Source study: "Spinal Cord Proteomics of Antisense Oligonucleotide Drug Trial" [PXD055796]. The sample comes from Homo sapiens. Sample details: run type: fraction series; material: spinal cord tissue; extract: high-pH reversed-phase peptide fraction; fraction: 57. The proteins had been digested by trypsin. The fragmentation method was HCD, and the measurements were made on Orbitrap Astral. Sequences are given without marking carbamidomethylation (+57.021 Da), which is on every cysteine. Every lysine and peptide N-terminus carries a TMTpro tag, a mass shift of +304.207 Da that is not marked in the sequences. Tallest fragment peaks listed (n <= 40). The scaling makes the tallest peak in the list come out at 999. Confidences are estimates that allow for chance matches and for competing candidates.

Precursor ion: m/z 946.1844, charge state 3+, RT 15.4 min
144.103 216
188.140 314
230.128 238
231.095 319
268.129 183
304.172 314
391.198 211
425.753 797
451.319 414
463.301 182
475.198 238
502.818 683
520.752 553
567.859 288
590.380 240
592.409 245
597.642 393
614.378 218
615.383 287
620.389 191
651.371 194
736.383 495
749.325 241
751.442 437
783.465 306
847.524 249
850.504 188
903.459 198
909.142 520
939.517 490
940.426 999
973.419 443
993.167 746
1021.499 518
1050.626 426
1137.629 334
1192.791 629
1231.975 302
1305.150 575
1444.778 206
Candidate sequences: {"TLTMVSLGCGFVGPVVGGWYK": "90%"}
Elemental formula: C119[13C]14H208N26[15N]4O33S2
Calculated monoisotopic mass: 2835.5313 Da
Matched intensity: 14%
Bond coverage: 6 of 20
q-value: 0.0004
Protein match: Mitochondrial inner membrane protein Mpv17 (MPV17, P39210)
Position in protein: 51-71
Organism: Homo sapiens
Residues whose order the peaks leave open: T1-T3, S6-L7, G8-W19
Ion assignments: 451.32 is y1; 614.38 is y2; 620.39 is b3; 751.44 is b4; 850.50 is b5; 1050.63 is b7; 592.41 is a3